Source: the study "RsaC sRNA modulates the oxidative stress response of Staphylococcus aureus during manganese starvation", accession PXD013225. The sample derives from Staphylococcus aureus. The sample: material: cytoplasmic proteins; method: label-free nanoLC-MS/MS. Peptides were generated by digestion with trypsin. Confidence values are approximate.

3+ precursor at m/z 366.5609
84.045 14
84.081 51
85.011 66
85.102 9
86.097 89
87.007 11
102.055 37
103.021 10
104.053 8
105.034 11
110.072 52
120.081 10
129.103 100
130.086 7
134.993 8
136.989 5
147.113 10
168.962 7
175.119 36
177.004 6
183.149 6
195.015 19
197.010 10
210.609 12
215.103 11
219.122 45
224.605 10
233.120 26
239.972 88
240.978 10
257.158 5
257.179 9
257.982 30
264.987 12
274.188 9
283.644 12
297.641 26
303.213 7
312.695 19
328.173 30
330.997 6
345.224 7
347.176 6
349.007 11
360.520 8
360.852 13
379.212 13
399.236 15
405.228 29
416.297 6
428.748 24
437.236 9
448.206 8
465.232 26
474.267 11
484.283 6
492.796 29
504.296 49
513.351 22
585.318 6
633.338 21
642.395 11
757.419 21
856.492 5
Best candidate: IKVDEPLKR
Confidence: almost certain, 99%
Also possible: nothing close
Modifications: none
Molecular formula: C49H88N14O14
Precursor error: +0.4 ppm
Peaks accounted for:
ion	m/z
L/I immonium	86.097
K-NH3 immonium	84.081
E immonium	102.055
y1	175.119
y8^2	492.796
y7^2	428.748
y4	513.351
y6	757.419
y5-H2O^2	312.695
E-H2O immonium	84.045
y6^2	379.212
y5	642.395
y4^2	257.179
y2	303.213
b5	585.318
y3	416.297
y8-NH3^2	484.283
y7	856.492
Probable second peptide in the scan: RGNHEVMVR, 3+, precursor 366.53. Ions: y2 274.188, b3 328.173, y3 405.228, b4 465.232, y4 504.296, y5 633.338